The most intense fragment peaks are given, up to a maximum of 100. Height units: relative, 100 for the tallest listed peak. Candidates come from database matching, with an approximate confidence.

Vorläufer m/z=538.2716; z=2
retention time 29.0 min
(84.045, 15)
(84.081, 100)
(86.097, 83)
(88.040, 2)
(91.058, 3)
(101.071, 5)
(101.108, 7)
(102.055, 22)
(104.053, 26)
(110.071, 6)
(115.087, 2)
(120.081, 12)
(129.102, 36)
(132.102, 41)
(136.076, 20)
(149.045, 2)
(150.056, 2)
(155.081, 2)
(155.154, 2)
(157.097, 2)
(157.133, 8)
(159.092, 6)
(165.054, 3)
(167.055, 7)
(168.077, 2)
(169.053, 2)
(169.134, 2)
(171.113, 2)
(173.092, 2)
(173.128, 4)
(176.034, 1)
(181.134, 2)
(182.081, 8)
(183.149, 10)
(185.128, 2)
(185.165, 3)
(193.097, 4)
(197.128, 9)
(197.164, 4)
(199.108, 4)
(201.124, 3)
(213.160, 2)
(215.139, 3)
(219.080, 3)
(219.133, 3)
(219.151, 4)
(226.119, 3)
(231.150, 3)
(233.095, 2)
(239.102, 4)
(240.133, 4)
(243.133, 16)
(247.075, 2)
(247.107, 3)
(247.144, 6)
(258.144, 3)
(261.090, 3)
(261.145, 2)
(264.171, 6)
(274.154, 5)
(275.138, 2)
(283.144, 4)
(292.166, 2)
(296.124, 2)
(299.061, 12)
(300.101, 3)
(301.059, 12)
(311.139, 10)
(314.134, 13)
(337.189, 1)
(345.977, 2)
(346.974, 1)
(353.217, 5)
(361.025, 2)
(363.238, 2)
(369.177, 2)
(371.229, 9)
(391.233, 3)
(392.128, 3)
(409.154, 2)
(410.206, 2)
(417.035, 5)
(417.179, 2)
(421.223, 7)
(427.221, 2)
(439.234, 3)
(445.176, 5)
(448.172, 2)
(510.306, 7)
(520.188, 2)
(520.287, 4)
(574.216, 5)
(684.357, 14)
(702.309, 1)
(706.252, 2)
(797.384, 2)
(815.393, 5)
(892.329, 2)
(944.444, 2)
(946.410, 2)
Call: KELPTDMEL, very high
Molecular formula: C46H78N10O17S
Calculated mass: 1074.5267 Da
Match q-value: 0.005
Taxon: Homo sapiens
Ions assigned: 84.081 = imm. K-17 | 86.097 = imm. L/I | 132.102 = y(1) | 104.053 = imm. M | 102.055 = imm. E | 243.133 = y(2)-18 | 84.045 = imm. E-18 | 684.357 = b(6) | 314.134 = internal PTD | 371.229 = b(3) | 101.108 = a(1) | 353.217 = b(3)-18 | 445.176 = internal PTDM | 574.216 = internal PTDME | 815.393 = b(7) | 240.133 = b(2)-18 | 258.144 = b(2) | 296.124 = internal PTD-18 | 944.444 = b(8) | 88.040 = imm. D | 427.221 = internal LPTD | 797.384 = b(7)-18 | 261.145 = y(2)

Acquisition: Sample species: Homo sapiens. The sample: material: kidney tumour tissue; clinical group: renal cell carcinoma; extract: HLA class I immunopeptides (W6/32 immunoprecipitation); fraction: 3. Peptides analyzed as is, no protease digest. Instrument for these spectra: Q Exactive HF.